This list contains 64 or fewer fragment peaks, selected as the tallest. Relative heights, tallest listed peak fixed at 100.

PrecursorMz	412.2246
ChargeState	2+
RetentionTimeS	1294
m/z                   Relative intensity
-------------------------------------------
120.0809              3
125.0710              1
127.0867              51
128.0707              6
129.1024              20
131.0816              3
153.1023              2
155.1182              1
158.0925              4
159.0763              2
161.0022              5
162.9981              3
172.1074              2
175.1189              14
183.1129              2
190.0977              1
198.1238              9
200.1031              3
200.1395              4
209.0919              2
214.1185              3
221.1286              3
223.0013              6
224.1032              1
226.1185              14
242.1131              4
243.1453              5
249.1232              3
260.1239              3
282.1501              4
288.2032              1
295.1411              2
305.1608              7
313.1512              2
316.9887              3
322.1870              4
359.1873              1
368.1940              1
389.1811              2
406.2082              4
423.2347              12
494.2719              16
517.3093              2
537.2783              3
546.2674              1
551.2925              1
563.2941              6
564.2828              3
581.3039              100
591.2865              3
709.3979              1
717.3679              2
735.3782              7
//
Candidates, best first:
1. AK[+43.0058]SATFR	leaning, 75%
2. [+43.0058]-AKSATFR	doubtful, 10%
Precursor neutral mass: 822.435 Da
Peak identities for the leading candidate:
m/z 120.08: immonium F
m/z 131.08: SA-CO internal
m/z 158.09: y1-NH3
m/z 159.08: SA internal
m/z 175.12: y1
m/z 221.13: TF-CO internal
m/z 226.12: b2-NH3
m/z 242.11: SAT-H2O internal
m/z 243.15: b2
m/z 249.12: TF internal
m/z 260.12: SAT internal
m/z 282.15: y5-H2O++
m/z 305.16: y2-NH3
m/z 313.15: b3-NH3
m/z 322.19: y2
m/z 368.19: y6-NH3++
m/z 406.21: y3-NH3
m/z 423.23: y3
m/z 494.27: y4
m/z 563.29: y5-H2O
m/z 564.28: y5-NH3
m/z 581.30: y5
m/z 735.38: y6-NH3

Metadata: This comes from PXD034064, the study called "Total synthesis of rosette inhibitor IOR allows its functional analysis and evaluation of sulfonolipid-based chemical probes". The digest was prepared with trypsin.